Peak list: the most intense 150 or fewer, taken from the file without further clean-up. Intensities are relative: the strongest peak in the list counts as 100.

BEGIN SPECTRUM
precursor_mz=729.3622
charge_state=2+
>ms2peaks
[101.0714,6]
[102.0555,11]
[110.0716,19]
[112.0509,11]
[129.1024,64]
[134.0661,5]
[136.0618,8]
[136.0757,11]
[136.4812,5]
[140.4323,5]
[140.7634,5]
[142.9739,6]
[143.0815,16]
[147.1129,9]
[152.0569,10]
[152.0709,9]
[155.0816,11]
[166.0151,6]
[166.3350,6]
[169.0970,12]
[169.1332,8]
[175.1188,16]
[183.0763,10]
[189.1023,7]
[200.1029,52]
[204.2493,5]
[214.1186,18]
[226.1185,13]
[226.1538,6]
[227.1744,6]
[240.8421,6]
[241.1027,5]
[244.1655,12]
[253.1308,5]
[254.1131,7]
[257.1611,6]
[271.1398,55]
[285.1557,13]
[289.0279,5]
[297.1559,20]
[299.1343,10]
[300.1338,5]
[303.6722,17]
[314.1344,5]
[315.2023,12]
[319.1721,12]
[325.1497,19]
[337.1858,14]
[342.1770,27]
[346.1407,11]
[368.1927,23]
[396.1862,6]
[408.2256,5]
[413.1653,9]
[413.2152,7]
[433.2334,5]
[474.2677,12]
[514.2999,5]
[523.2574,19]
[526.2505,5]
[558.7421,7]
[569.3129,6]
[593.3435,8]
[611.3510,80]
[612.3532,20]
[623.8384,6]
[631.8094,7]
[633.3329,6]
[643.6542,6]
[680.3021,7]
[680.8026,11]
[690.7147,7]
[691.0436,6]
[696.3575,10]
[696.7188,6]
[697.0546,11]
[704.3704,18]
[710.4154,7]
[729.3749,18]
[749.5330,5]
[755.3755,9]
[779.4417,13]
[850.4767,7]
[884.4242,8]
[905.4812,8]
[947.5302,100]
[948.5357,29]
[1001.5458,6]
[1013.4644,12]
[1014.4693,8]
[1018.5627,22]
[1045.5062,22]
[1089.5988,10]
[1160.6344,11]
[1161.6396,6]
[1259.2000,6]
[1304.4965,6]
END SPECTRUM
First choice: AQAAAPAS(ph)VPAQAPK
Estimated probability: 0.99
Modified residues: phosphorylation on S8 | Explained intensity: 59% | Species: Homo sapiens | Order taken from the database: A1-Q2, P6-S8, A11-Q12
Matched peaks: y_1 (147.1129), y_2 (244.1655), y_3 (315.2023), y_5 (514.2999), y_6 (611.3510), y_7 (710.4154), y_10 (1045.5062), y_10++ (523.2574), b_2 (200.1029), b_3 (271.1398), b_4 (342.1770), b_5 (413.2152), y_1-H2O (129.1024), y_2-H2O (226.1538), y_8-H3PO4 (779.4417), y_9-H3PO4 (850.4767), y_10-H3PO4 (947.5302), y_10-H3PO4++ (474.2677), y_11-H3PO4 (1018.5627), y_12-H3PO4 (1089.5988), y_13-H3PO4 (1160.6344), b_2-NH3 (183.0763), b_3-H2O (253.1308), b_3-NH3 (254.1131), b_4-NH3 (325.1497), b_5-NH3 (396.1862), internal-AA (143.0815), internal-AP (169.0970), internal-AAA (214.1186), internal-PAQ (297.1559), internal-PAQA (368.1927), imm. Q (101.0714), y_6 iso1 (612.3532), y_10-H3PO4 iso1 (948.5357), y_13-H3PO4 iso1 (1161.6396)

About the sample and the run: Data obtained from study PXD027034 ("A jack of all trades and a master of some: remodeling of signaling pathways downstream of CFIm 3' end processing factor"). Sample origin: Homo sapiens. Experimental condition: material: cultured cells (cell line). Source instrument: Q Exactive HF.